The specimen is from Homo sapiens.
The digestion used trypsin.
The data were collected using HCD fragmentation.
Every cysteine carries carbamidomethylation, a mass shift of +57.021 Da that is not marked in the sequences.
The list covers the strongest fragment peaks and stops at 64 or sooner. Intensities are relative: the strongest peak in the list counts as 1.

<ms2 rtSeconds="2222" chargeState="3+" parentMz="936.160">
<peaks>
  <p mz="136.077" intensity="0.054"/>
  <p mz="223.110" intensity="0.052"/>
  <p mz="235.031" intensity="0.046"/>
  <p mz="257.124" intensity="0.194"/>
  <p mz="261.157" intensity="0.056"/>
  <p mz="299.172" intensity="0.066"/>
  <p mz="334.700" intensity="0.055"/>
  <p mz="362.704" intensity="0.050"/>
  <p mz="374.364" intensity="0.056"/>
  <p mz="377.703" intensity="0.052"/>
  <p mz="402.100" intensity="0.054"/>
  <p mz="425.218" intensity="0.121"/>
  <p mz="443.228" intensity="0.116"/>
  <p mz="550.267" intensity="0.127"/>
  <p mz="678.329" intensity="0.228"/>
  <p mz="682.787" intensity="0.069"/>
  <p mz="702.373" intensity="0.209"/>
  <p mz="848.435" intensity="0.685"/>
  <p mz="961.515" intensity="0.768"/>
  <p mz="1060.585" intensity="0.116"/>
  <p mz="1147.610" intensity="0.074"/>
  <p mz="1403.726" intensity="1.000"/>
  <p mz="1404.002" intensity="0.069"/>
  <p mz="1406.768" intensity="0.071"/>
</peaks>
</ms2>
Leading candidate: (carb)-Q(deam)TRRFDEGKLKAGQSVIGLQMGTNK (weak, 55%); (carb)-QTRRFDEGKLKAGQ(deam)SVIGLQMGTNK (very weak, 25%); (carb)-QTRRFDEGKLKAGQSVIGLQMGTNK as its M+1 isotope (very weak, 10%)
Protein match: Calponin-3 (CNN3, Q15417)
Peak assignments under the best match: 257.124 internal AGQ, 261.157 y2, 299.172 internal GLQ, 550.267 y5, 678.329 y6, 702.373 b11++, 848.435 y8, 961.515 y9, 1060.585 y10, 1147.610 y11, 1403.726 b11